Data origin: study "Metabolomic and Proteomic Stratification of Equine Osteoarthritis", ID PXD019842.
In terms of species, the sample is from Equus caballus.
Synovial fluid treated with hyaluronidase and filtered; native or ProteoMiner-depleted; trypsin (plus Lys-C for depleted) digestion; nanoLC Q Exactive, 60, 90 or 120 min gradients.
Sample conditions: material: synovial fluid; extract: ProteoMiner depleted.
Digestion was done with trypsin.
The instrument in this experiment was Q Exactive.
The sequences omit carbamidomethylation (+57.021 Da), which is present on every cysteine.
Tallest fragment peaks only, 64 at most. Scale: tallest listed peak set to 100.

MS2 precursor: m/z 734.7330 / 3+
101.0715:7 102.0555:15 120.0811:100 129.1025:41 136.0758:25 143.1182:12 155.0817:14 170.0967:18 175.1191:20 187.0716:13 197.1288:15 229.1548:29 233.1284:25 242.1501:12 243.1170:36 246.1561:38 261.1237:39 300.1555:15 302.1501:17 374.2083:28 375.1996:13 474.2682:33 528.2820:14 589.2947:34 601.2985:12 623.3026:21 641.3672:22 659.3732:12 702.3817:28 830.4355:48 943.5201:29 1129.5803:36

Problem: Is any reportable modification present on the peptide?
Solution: No reportable modification.

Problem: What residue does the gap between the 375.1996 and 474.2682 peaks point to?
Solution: The peaks are 99.0686 apart, matching valine (V) with residue mass 99.0684.

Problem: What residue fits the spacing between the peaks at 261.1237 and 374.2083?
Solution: The interval measures 113.0846 and matches leucine or isoleucine (L/I), residue mass 113.0841.

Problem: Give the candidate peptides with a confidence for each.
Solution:
1. PYILTAPGFLGEIQLDVEAR (0.99)

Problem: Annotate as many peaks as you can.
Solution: 101.0715 immonium Q; 102.0555 immonium E; 120.0811 immonium F; 136.0758 immonium Y; 155.0817 PG internal; 175.1191 y1+; 187.0716 GE internal; 233.1284 a2+; 242.1501 IQ internal; 246.1561 y2+; 261.1237 b2+; 300.1555 LGE internal; 302.1501 PGF internal; 374.2083 b3+; 375.1996 y3+; 474.2682 y4+; 589.2947 y5+; 601.2985 PGFLGE internal; 641.3672 b6-H2O+; 659.3732 b6+; 702.3817 y6+; 830.4355 y7+; 943.5201 y8+; 1129.5803 y10+

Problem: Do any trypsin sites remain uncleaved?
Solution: None.

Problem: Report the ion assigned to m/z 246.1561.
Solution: You are looking at y2+ at m/z 246.1561, which corresponds to the last 2 residues (AR), charge 1+.

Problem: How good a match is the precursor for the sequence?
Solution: The calculated m/z comes out at 734.7317, for an error of +1.8 ppm.